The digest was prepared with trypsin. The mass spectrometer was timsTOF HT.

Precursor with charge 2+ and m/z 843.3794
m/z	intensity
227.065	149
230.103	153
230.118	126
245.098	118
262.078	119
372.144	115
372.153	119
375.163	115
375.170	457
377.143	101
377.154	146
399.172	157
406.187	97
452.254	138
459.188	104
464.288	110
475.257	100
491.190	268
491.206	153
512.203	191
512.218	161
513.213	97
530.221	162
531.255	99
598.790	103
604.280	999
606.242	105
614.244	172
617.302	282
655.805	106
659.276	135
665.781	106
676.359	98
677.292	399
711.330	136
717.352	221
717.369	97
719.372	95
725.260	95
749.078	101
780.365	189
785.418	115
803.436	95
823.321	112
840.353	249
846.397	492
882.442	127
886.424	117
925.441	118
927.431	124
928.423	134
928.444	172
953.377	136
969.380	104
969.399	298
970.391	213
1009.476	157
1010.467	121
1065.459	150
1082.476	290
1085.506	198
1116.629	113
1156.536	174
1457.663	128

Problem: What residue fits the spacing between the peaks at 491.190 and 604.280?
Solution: The difference is 113.090, which corresponds to leucine or isoleucine (L/I), residue mass 113.084.

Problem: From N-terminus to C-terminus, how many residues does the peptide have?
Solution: Residue count: 14.

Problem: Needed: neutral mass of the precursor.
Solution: 1684.744 Da, calculated as (m/z − 1.00728) × 2.

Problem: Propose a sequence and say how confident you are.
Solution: {"DQQSAFYEILNM[+15.9949]PN": "almost certain"}

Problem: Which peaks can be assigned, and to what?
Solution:
ion	m/z
b2-NH3	227.065
y2	230.118
int M[+15.9949]P	245.098
b3	372.153
int LNM[+15.9949]	375.170
y3	377.154
b4	459.188
y4	491.190
b5-H2O	512.203
b5	530.221
y5	604.280
b6-H2O	659.276
b6	677.292
y6	717.352
b7-NH3	823.321
b7	840.353
y7	846.397
b8	969.399
y8	1009.476
b9-NH3	1065.459
b9	1082.476
y9	1156.536

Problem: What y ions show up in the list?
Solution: y2, y3, y4, y5, y6, y7, y8 and y9.

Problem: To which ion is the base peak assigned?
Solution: m/z 604.280 is assigned as y5, that is, the last 5 residues (LNMPN), charge 1+.